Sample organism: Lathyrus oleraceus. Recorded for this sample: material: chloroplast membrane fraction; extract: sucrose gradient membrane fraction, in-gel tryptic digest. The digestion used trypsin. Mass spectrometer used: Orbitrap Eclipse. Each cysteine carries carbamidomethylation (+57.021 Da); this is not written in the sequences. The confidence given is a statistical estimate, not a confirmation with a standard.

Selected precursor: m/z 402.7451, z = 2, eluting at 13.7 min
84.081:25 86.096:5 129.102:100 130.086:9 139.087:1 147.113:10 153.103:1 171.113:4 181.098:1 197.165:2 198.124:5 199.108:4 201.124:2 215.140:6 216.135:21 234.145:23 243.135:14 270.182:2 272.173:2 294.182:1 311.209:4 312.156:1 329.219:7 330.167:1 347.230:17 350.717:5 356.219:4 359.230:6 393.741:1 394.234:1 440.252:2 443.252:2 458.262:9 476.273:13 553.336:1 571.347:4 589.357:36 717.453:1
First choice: SKIELSK (prob. 0.90)
PTMs: none
Molecular formula: C35H65N9O12
Backbone bonds with an ion: 6 of 6
Observed mass: 803.476 Da
Order not shown by the fragments: none
Identified fragments: immonium K-17 84.081 | immonium L/I 86.096 | y(1)-18 129.102 | y(1)-17 130.086 | y(1) 147.113 | b(2)-18 198.124 | b(2)-17 199.108 | internal LS 201.124 | internal IE-28 215.140 | b(2) 216.135 | y(2) 234.145 | internal IE 243.135 | b(3)-18 311.209 | internal ELS-18 312.156 | b(3) 329.219 | internal ELS 330.167 | y(3) 347.230 | y(6)-17^2+ 350.717 | internal IEL 356.219 | y(6)^2+ 359.230 | parent-18^2+ 393.741 | parent-17^2+ 394.234 | b(4)-18 440.252 | internal IELS 443.252 | b(4) 458.262 | y(4) 476.273 | b(5)-18 553.336 | b(5) 571.347 | y(5) 589.357 | y(6) 717.453